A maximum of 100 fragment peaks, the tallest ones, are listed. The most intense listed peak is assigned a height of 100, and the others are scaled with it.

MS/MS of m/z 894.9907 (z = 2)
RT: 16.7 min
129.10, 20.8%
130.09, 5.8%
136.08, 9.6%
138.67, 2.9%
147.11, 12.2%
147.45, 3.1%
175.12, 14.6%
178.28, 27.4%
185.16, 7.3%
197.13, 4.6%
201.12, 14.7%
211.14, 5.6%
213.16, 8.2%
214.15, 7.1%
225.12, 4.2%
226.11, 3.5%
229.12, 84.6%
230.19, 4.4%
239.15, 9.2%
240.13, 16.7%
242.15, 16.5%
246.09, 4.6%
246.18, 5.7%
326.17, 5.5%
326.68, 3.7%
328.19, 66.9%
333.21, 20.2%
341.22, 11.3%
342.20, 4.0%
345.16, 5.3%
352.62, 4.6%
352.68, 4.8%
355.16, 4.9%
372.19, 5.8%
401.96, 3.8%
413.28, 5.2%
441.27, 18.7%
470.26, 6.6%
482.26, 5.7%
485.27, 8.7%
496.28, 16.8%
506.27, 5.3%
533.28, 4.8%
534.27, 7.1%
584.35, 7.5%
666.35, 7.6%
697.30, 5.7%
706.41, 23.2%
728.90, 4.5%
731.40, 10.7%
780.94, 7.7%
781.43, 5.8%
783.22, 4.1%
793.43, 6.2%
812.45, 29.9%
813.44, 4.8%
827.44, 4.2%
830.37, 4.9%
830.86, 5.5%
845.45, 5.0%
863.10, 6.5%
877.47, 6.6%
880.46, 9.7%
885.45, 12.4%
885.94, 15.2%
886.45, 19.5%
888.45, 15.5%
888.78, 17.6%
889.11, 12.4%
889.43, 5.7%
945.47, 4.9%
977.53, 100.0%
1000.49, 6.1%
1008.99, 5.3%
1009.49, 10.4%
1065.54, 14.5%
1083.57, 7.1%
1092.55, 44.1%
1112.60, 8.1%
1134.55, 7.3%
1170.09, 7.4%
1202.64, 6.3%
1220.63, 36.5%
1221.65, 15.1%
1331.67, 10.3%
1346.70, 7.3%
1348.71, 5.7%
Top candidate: VEVLQKDPSSPLYSVK
How sure: very strong
Modified residues: none
Chemical formula: C81H133N19O26
Calculated monoisotopic mass: 1787.9669 Da
Mass error: -0.0 ppm
Backbone bonds with an ion: 11 of 15
Taxon: Mus musculus
Precursor neutral mass: 1787.967 Da
Order not shown by the fragments: Q5-K6, P8-S10, P11-L12
Annotation:
977.53,y9+
229.12,b2+
328.19,b3+
1092.55,y10+
812.45,b7+
706.41,y6+
129.10,y1-H2O+
333.21,y3+
441.27,b4+
496.28,y4+
242.15,internal-LQ
201.12,a2+
147.11,y1+
341.22,internal-VLQ
731.40,y13++
1331.67,y12-NH3+
136.08,immonium Y
485.27,internal-LQKD
213.16,internal-VL
780.94,y14++
666.35,y12-NH3++
185.16,internal-VL-CO
1083.57,b10+
214.15,internal-LQ-CO
470.26,internal-EVLQ
1202.64,y11-H2O+
372.19,internal-QKD
130.09,y1-NH3+
482.26,internal-PSSPL
246.18,y2+
1348.71,y12+
211.14,internal-PL
413.28,a4+
845.45,y15++
533.28,b10-H2O++
342.20,internal-EVL

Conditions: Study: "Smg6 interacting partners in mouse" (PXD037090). Source species: Mus musculus. Experimental condition: material: chromatoid body from testis; genotype: control (Smg6 floxed, Ngn3-Cre negative); extract: DDX4 immunoprecipitation (chromatoid body isolation). Protein cleavage by trypsin. Which instrument and fragmentation? LTQ Orbitrap Elite and HCD.